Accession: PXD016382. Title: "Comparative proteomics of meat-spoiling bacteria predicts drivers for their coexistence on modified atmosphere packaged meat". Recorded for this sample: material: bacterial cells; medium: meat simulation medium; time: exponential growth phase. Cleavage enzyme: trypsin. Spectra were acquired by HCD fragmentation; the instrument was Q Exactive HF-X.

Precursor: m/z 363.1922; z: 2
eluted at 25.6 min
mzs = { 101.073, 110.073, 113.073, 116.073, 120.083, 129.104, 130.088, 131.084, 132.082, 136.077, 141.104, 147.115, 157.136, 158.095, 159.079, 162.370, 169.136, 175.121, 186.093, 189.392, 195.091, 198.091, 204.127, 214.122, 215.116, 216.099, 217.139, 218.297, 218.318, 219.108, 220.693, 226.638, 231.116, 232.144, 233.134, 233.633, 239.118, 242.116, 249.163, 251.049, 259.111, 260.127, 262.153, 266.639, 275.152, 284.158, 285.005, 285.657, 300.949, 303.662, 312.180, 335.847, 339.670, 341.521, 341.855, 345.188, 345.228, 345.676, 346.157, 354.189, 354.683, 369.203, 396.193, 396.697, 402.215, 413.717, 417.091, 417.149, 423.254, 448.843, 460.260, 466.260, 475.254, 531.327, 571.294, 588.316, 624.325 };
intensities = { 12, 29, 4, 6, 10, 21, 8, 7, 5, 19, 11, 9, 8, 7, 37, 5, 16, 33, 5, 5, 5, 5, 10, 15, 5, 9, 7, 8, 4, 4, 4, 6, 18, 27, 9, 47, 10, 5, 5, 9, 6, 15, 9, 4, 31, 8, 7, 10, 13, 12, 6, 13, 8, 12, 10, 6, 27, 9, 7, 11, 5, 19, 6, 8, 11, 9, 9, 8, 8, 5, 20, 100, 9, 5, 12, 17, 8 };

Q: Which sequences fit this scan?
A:
1. TGTPGHR, probability 0.99

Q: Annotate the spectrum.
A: 110.073 [Imm-H], 131.084 [a_2], 158.095 [y_1-NH3], 159.079 [b_2], 175.121 [y_1], 195.091 [int(GH)], 233.633 [y_4^2], 242.116 [b_3-H2O], 260.127 [b_3], 275.152 [y_5-H2O^2], 284.158 [y_5^2], 303.662 [y_6-H2O^2], 312.180 [y_2], 354.189 [parent-H2O^2], 354.683 [parent-NH3^2], 369.203 [y_3], 396.193 [b_5-H2O], 466.260 [y_4], 624.325 [y_6]

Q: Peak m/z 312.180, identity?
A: m/z 312.180 is y_2: the last 2 residues (HR), charge 1+.